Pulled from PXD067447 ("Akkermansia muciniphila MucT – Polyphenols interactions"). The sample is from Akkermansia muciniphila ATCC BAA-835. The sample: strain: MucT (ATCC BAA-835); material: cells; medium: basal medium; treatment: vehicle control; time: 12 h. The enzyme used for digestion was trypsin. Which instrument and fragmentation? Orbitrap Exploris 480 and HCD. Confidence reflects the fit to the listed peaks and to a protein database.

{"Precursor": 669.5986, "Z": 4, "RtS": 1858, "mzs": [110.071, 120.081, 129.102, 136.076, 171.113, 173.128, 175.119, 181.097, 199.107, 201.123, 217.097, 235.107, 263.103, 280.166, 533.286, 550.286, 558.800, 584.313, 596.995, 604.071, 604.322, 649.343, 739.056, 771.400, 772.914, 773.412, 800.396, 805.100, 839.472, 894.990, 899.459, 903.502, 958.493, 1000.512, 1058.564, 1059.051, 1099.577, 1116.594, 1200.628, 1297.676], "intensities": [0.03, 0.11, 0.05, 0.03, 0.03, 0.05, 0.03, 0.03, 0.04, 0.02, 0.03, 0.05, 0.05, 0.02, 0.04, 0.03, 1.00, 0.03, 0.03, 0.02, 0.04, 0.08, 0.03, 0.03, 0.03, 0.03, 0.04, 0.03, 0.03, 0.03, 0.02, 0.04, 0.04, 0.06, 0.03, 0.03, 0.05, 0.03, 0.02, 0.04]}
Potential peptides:
#1 FDPTVTVSFHLTVDPRKSDQMVR	90%
Error: +4.3 ppm | Explained intensity: 75% | Bond coverage: 7 of 22 | Source protein: Large ribosomal subunit protein uL1 (rplA, B2UQY5) | Protein's organism: Akkermansia muciniphila | Order not shown by the fragments: F1-D2, P3-T4, V5-V7, S8-H10, L11-D14, P15-D19, Q20-V22
Annotation: 175.119: y1, 533.286: y4, 1116.594: y9, 558.800: y9 2+, 772.914: y13 2+, 958.493: y16 2+, 739.056: y19 3+, 805.100: y21 3+, 604.071: y21 4+, 263.103: b2, 1099.577: y9-NH3, 550.286: y9-NH3 2+, 235.107: a2, 171.113: internal PT-CO, 173.128: internal TV-CO, 181.097: internal PT-H2O, 199.107: internal PT, 201.123: internal TV, 584.313: internal PRKSD, 110.071: immonium H, 120.081: immonium F, 604.322: y21 4+ M+1, 773.412: y13 2+ M+1